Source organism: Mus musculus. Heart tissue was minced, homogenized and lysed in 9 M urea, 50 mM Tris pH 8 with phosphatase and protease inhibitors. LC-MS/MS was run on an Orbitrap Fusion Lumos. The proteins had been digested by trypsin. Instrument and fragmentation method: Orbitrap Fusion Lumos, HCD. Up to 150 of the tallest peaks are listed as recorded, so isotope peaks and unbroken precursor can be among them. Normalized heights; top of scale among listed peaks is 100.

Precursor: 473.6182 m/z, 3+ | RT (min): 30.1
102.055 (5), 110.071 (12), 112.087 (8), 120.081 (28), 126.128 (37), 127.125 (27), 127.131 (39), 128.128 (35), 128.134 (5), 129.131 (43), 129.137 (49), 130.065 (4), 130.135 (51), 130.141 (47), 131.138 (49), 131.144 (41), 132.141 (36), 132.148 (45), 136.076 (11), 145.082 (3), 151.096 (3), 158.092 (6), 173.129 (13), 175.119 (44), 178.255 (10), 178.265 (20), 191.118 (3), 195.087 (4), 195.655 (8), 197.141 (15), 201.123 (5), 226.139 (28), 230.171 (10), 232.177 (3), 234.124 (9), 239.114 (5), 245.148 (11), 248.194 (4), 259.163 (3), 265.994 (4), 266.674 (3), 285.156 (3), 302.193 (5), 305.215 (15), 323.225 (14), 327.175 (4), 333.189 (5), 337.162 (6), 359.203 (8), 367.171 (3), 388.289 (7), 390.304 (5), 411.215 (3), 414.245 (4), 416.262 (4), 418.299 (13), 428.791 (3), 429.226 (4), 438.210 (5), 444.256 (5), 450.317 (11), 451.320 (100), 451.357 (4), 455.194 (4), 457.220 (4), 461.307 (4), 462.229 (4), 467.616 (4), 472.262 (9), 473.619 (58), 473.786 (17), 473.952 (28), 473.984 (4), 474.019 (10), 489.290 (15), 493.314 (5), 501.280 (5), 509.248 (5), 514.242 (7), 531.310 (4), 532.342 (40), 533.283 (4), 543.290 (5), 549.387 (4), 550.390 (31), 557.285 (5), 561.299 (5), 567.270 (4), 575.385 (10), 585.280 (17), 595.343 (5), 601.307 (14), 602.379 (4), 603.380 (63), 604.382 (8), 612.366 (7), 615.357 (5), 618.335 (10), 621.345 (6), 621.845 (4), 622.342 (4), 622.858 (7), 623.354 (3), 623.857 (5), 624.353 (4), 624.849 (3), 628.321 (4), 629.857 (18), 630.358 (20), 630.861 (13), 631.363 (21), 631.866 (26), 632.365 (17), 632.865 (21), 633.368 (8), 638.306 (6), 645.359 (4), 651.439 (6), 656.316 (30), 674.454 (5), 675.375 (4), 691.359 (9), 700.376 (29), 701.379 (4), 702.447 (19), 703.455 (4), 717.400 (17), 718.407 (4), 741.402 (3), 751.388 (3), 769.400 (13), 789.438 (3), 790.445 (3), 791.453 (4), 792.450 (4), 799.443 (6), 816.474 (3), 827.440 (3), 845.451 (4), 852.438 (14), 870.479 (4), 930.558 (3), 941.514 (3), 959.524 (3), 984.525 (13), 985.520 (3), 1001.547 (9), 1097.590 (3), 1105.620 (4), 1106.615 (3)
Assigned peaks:
imm(E): 102.055
imm(R-NH3): 112.087
reporter ion: 126.128
reporter ion: 127.125
reporter ion: 127.131
reporter ion: 128.128
reporter ion: 128.134
reporter ion: 129.131
reporter ion: 129.137
reporter ion: 130.135
reporter ion: 130.141
reporter ion: 131.138
reporter ion: 131.144
reporter ion: 132.141
reporter ion: 132.148
y1-NH3: 158.092
y1: 175.119
y4 2+: 245.148
int. NAV: 285.156
cleaved tag: 305.215
y6 2+: 359.203
a1: 390.304
b1: 418.299
y8 2+: 444.256
prec-H2O 3+: 467.616
prec 3+: 473.619
prec 3+ 13C: 473.952
y4: 489.290
y9 2+: 501.280
b2: 532.342
a3: 575.385
y5-NH3: 601.307
b3: 603.380
b3 13C: 604.382
y5: 618.335
a4: 674.454
y6-NH3: 700.376
y6-NH3 13C: 701.379
b4: 702.447
b4 13C: 703.455
y6: 717.400
y6 13C: 718.407
y7-NH3: 799.443
y7: 816.474
y8-NH3: 870.479
b6: 930.558
y9-NH3: 984.525
y9-NH3 13C: 985.520
y9: 1001.547
Proposed peptides:
1) [TMTpro]-INAVVETGRR, 0.99
Modifications: a TMTpro tag on the N-terminus; Elemental formula: C54[13C]7H108N18[15N]2O18; Theoretical neutral mass: 1417.8326 Da; Share of listed intensity explained: 54%; Order not shown by the fragments: T7-R9